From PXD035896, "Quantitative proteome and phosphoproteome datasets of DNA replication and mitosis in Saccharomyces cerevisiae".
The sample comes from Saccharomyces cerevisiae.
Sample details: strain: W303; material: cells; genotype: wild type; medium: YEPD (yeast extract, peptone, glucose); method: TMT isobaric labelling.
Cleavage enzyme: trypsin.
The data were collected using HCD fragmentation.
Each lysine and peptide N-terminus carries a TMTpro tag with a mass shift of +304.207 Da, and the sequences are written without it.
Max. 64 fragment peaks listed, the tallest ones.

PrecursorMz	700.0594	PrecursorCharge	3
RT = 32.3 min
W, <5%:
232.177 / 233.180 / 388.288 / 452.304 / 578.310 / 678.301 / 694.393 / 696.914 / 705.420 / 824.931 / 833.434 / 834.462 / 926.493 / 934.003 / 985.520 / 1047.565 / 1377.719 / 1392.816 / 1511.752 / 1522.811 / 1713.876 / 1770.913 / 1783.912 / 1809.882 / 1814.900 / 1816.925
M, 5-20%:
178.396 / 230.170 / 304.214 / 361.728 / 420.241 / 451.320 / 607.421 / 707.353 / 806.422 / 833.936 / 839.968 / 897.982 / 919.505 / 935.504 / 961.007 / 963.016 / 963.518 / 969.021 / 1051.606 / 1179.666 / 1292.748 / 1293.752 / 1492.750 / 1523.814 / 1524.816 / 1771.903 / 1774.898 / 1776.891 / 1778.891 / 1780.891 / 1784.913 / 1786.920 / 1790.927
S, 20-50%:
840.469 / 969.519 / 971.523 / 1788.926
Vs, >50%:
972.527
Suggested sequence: DGTEVLQSIEDRK
P(correct): 99%
Chemical formula: C77[13C]14H154N20[15N]4O31
Theoretical neutral mass: 2097.1563 Da
Precursor error: +0.0 ppm
Share of listed intensity explained: 19%
Bond coverage: 9 of 12
Species: Saccharomyces cerevisiae
Marked peaks:
304.214  y2++
361.728  y3++
420.241  b1
451.320  y1
578.310  b3
607.421  y2
705.420  y3-NH3
707.353  b4
806.422  b5
834.462  y4-NH3
839.968  y12++
919.505  b6
1047.565  b7
1051.606  y6
1179.666  y7
1292.748  y8